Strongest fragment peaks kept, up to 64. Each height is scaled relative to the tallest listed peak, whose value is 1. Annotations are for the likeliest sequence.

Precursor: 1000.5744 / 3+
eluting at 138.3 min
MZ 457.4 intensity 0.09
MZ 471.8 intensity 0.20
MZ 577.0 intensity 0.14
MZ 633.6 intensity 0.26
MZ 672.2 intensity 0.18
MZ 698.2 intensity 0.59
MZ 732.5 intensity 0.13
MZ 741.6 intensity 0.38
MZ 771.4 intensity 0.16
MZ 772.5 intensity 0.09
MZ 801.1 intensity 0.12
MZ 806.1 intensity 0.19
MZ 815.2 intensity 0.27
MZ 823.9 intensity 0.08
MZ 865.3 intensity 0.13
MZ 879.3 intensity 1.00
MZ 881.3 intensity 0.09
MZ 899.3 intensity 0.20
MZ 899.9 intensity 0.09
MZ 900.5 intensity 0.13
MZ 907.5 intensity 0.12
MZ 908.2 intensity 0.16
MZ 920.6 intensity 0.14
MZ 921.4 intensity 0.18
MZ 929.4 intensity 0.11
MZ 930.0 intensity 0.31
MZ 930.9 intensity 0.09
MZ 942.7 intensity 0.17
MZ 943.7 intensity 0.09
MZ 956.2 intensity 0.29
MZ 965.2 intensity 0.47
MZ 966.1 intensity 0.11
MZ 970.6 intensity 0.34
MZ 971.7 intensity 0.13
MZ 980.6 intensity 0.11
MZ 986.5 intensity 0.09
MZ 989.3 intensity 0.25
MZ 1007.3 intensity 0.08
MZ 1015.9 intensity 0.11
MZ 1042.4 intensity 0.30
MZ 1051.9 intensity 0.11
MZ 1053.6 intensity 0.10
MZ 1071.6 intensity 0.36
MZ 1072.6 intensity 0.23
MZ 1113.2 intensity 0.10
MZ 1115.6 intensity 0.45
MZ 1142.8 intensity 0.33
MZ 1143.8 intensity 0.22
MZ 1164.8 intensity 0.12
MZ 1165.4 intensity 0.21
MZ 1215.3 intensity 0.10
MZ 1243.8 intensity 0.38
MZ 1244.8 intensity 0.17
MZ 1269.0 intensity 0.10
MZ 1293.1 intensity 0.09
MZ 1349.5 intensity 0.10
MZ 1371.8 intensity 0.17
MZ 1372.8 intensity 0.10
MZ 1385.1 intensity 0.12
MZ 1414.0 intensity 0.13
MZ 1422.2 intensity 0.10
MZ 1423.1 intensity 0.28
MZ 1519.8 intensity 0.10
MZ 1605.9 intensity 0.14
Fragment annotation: 771.4 = y7, 970.6 = y9 +AQ, 1071.6 = y10 +T, 1142.8 = y11 +A, 1243.8 = y12 +T, 1371.8 = y13 +Q, 1605.9 = y15 +SF, 457.4 = b2 +(tmt)-NL, 942.7 = b4 +QK(tmt), 471.8 = b4 2+, 577.0 = b6 2+ +PL, 633.6 = b7 2+ +L, 698.2 = b8 2+ +E, 741.6 = b9 2+ +S, 815.2 = b10 2+ +F, 879.3 = b11 2+ +Q, 930.0 = b12 2+ +T, 965.2 = b13 2+ +A, 1015.9 = b14 2+ +T, 1115.6 = b16 2+ +AQ, 1164.8 = b17 2+ +V, 1293.1 = b19 2+ +QQ, 1349.5 = b20 2+ +L, 1385.1 = b21 2+ +A, 1053.6 = y10-H2O, 920.6 = b12-H2O 2+, 956.2 = b13-H2O 2+, 1042.4 = b15-H2O 2+, 806.1 = y20 3+ or b10-H2O 2+, 772.5 = y7 13C, 943.7 = b4 13C, 971.7 = y9 13C, 1072.6 = y10 13C, 1143.8 = y11 13C, 1244.8 = y12 13C, 1372.8 = y13 13C
Proposed peptide: (tmt)-NLQK(tmt)PLLESFQTATAQVQQLAGR (confidence 99%)
PTMs: a TMT 6/10/11-plex tag on the N-terminus and a TMT 6/10/11-plex tag on K4 | Chemical formula: C127[13C]8H225N35[15N]2O39 | Monoisotopic mass: 2998.6969 Da | Explained intensity: 70% | Bonds covered: 16 of 22 | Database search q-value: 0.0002 | Protein match: Coiled-coil domain-containing protein (DUF2037) (PAPYR_3287, A0ABQ8UQC3) | Location: 602-624 | Species: Paratrimastix pyriformis | Measured neutral mass: 2998.701 Da

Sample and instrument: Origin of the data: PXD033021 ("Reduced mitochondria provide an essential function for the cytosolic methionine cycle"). The origin of the sample is Paratrimastix pyriformis. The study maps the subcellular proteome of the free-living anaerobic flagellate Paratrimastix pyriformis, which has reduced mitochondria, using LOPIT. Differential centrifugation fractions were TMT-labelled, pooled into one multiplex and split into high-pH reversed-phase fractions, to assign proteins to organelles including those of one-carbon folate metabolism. Sample details: material: cells; tmt channels: differential centrifugation subcellular fractions (LOPIT). Peptides were produced with trypsin as the protease. Mass spectrometer: Orbitrap Fusion. Fragmentation method: CID. Fragments were measured at unit resolution, so match them within 0.5 m/z.